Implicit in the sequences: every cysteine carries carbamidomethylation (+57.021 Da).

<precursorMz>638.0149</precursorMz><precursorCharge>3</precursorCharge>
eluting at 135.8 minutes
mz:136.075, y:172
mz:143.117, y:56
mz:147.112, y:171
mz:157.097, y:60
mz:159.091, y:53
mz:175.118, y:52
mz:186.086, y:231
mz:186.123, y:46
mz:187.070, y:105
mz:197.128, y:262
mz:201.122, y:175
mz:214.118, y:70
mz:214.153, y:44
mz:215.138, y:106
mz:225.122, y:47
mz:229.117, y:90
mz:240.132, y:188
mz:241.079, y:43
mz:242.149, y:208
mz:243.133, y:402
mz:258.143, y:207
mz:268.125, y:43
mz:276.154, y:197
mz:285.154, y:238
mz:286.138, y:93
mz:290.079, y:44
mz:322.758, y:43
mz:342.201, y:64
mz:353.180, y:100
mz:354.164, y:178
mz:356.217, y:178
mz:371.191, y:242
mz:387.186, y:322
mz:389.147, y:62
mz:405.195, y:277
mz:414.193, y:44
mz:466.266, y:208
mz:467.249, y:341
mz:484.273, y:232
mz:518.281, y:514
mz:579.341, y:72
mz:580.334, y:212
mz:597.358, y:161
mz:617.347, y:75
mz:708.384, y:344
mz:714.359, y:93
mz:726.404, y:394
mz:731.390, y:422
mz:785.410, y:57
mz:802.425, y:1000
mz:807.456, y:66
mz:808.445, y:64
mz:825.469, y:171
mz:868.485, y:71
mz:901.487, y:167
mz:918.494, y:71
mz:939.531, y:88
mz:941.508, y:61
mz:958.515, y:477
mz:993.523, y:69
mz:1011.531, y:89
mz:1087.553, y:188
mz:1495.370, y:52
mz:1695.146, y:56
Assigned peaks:
802.425 y7
518.281 y4
958.515 y9
731.390 y6
243.133 internal LE
726.404 b6
708.384 b6-H2O
467.249 b4-NH3
387.186 y3-H2O
405.195 y3
371.191 b3
285.154 internal VAN
484.273 b4
186.086 internal AN
580.334 b5-NH3
242.149 b2
466.266 b4-H2O
258.143 y2-H2O
276.154 y2
1087.553 y10
356.217 internal LEL
354.164 b3-NH3
201.122 internal EV-CO
147.112 y1
825.469 b7
901.487 y8
597.358 b5
215.138 internal LE-CO
187.070 internal EG
353.180 b3-H2O
286.138 internal VEG
714.359 y6-NH3
229.117 internal EV
1011.531 b9
617.347 y5
214.118 internal NV
993.523 b9-H2O
807.456 b7-H2O
342.201 internal LEV
808.445 b7-NH3
157.097 internal GV
225.122 b2-NH3
186.123 internal NV-CO
214.153 a2
Match: QLELLEVEGVANVIEEK
Posterior probability: 0.99
Modified residues: none | Formula: C84H142N20O30 | Error: +1.5 ppm | Matched intensity: 85% | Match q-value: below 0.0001 | Protein match: NDRG1 (MEDL_17547, A0A8S3R4N5) | Position in protein: 265-281 | Species: Mytilus edulis | Precursor neutral mass: 1911.023 Da | Residues the ladder does not order: Q1-L2

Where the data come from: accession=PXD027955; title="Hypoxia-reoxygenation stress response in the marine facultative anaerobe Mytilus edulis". The biological material was derived from Mytilus edulis. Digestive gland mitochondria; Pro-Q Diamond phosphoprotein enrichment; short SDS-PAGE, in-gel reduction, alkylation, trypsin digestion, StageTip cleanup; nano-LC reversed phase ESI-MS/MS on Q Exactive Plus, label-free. Sample conditions: material: digestive gland mitochondria; extract: phosphoprotein enrichment; treatment: hypoxia-reoxygenation (10 min anoxia, 15 min reoxygenation). Digestion enzyme: trypsin.